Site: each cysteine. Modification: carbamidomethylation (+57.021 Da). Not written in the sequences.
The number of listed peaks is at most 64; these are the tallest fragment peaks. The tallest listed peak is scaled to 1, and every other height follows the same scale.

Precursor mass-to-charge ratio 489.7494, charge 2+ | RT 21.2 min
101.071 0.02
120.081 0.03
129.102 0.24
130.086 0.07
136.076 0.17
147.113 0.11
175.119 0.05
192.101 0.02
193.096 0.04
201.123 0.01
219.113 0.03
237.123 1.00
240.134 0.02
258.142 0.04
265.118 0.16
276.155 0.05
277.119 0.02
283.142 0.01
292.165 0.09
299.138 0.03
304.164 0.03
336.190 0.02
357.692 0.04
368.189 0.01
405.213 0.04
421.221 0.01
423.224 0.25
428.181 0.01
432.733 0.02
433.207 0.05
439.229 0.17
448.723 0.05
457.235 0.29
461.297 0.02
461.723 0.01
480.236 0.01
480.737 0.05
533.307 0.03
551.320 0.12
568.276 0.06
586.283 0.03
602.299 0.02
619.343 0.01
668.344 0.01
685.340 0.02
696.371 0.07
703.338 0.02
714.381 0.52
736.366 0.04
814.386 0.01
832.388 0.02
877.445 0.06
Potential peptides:
- TYYKFEK [99%]
PTMs: none; Theoretical neutral mass: 977.4858 Da; Error: -1.6 ppm; Intensity explained: 79%; Bonds covered: 6 of 6; Observed mass: 977.484 Da
Identified fragments: 120.081 Imm-F | 129.102 y1-H2O | 130.086 y1-NH3 | 136.076 Imm-Y | 147.113 y1 | 237.123 a2 | 258.142 y2-H2O | 265.118 b2 | 276.155 y2 | 277.119 int(FE) | 292.165 int(YK) | 357.692 y5++ | 405.213 y3-H2O | 423.224 y3 | 428.181 b3 | 439.229 y6++ | 533.307 y4-H2O | 551.320 y4 | 568.276 int(YKFE) | 602.299 int(YYKF) | 685.340 b5-H2O | 696.371 y5-H2O | 703.338 b5 | 714.381 y5 | 832.388 b6 | 877.445 y6

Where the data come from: Sample details: run type: standard. Dissociation method: HCD. The peptides are synthetic standards.